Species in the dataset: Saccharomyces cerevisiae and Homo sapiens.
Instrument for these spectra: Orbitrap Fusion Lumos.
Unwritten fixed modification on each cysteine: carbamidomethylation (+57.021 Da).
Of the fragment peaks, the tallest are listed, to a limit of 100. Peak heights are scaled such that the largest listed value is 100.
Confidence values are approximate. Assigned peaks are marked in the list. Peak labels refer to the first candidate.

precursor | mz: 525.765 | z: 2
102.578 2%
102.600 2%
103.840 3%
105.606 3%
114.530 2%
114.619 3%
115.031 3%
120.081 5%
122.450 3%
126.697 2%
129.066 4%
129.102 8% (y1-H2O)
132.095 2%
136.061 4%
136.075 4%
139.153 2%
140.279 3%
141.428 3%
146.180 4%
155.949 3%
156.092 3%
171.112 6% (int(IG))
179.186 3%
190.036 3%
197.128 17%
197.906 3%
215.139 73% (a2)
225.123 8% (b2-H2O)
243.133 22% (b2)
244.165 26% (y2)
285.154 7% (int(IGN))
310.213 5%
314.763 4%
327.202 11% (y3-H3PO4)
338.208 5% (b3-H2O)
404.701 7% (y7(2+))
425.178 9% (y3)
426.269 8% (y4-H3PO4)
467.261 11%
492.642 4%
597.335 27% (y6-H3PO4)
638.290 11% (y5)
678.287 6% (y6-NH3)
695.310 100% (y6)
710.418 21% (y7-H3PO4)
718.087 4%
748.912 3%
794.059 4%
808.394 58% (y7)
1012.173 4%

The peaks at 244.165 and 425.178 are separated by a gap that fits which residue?
That is a gap of 181.013, so it matches threonine (T) with phosphorylation (residue mass 181.014).

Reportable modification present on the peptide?
Yes, as follows: phosphorylation on T7.

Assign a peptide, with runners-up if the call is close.
1. EIIGNVT(ph)PK [99%]

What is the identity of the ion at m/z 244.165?
mz=244.165; ion=y2; description=the last 2 residues (PK), charge 1+

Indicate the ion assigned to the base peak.
The m/z 695.310 peak is y6, meaning the last 6 residues (GNVTPK), charge 1+.